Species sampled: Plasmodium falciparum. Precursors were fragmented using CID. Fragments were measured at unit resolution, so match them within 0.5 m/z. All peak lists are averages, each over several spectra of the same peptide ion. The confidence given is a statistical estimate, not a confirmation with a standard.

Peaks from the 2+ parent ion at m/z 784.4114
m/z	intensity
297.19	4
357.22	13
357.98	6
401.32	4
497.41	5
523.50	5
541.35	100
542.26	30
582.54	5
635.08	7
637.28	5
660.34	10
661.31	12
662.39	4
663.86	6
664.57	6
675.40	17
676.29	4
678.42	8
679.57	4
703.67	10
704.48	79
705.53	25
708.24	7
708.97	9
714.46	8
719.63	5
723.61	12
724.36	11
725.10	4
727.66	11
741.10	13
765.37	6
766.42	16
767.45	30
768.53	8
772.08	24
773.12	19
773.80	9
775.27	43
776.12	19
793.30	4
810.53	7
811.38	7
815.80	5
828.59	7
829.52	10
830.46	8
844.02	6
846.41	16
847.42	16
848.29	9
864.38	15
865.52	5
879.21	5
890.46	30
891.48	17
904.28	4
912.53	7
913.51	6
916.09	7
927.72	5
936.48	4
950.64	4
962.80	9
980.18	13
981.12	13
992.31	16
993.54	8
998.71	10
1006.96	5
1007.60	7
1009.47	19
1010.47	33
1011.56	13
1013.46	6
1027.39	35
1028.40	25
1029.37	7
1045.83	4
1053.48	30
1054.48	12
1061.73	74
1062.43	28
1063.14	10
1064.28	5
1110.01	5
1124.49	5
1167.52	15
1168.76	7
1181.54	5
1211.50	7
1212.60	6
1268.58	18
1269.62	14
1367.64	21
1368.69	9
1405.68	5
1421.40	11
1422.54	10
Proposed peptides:
1. TVVTNYWYPSPIK [confident]
PTMs: none | Explained intensity: 50% | Protein match: Cytoadherence-linked asexual protein 3.1 (CLAG3.1, O77310) | Residues: 639-651 | Species: Plasmodium falciparum
Annotated peaks:
| m/z | ion |
|---|---|
| 357.22 | y3+ |
| 541.35 | y5+ |
| 704.48 | y6+ |
| 890.46 | y7+ |
| 1053.48 | y8+ |
| 1167.52 | y9+ |
| 1268.58 | y10+ |
| 1367.64 | y11+ |
| 401.32 | b4+ |
| 678.42 | b6+ |
| 864.38 | b7+ |
| 1027.39 | b8+ |
| 1124.49 | b9+ |
| 1211.50 | b10+ |
| 660.34 | b6-H2O+ |
| 661.31 | b6-NH3+ |
| 846.41 | b7-H2O+ |
| 1009.47 | b8-H2O+ |
| 1010.47 | b8-NH3+ |
| 775.27 | prec-H2O++ |
| 542.26 | y5+ iso1 |
| 662.39 | b6-NH3+ iso1 |
| 679.57 | b6+ iso1 |
| 705.53 | y6+ iso1 |
| 865.52 | b7+ iso1 |
| 891.48 | y7+ iso1 |
| 1011.56 | b8-NH3+ iso1 |
| 1028.40 | b8+ iso1 |
| 1054.48 | y8+ iso1 |
| 1212.60 | b10+ iso1 |
| 1269.62 | y10+ iso1 |
| 1368.69 | y11+ iso1 |